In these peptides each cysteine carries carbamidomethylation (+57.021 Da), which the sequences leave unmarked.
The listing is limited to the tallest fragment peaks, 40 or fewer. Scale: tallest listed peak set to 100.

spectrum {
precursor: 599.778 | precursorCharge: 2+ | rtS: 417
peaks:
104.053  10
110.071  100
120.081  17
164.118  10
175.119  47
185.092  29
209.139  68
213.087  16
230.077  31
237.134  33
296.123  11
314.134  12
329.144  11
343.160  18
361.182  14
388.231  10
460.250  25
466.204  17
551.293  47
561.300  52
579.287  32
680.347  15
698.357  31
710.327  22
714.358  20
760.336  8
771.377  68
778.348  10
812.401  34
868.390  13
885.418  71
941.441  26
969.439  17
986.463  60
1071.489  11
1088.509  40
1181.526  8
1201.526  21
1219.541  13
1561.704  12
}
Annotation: {"175.119": "y1", "388.231": "y3", "551.293": "y4", "714.358": "y5", "771.377": "y6", "885.418": "y7", "986.463": "y8", "213.087": "b2", "314.134": "b3", "868.390": "y7-NH3", "969.439": "y8-NH3", "296.123": "b3-H2O", "185.092": "a2"}
Candidates, best first:
#1 DPTNGYYNVR 0.99
Formula: C52H75N15O18 | Calculated monoisotopic mass: 1197.5415 Da | Share of listed intensity explained: 38% | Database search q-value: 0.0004 | Stretches of unproven order: D1-P2, N8-V9

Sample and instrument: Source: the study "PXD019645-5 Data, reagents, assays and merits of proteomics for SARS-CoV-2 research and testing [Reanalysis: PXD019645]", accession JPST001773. The peptides come from proteins digested with trypsin. The instrument used was Orbitrap Fusion Lumos.